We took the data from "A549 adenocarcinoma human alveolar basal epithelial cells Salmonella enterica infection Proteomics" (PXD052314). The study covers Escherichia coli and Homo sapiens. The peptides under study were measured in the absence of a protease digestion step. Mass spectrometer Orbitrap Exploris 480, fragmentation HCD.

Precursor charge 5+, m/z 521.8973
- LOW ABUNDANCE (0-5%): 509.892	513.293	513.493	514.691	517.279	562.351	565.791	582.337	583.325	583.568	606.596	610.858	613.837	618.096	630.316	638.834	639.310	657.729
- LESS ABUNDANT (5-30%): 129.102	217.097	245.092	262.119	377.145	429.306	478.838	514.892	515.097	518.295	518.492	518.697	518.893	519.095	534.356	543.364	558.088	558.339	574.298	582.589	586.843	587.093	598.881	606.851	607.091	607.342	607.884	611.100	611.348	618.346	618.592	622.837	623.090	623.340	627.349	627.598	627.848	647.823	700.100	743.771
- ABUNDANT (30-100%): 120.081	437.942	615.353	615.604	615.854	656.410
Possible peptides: {"FNDMKVRKSSTPEEVKKRKKAV": "fairly confident, 90%"}
Monoisotopic mass: 2604.4534 Da | Mass error: -1.2 ppm | Explained intensity: 41% | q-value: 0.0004 | Species: Homo sapiens | Measured neutral mass: 2604.450 Da
Peak assignments: 120.081 (immonium F), 656.410 (y11++), 437.942 (y11+++), 607.884 (y10++), 543.364 (y9++), 478.838 (y8++), 518.893 (prec-NH3^5 2nd isotope), 518.697 (prec-NH3^5 isotope), 262.119 (b2+), 518.492 (prec-NH3^5), 700.100 (y18+++), 519.095 (prec-NH3^5 3rd isotope), 377.145 (b3+), 534.356 (y9-H2O++), 518.295 (prec-H2O^5), 598.881 (y10-H2O++), 429.306 (y7++), 743.771 (y19+++), 245.092 (b2-NH3+), 638.834 (b11-H2O++)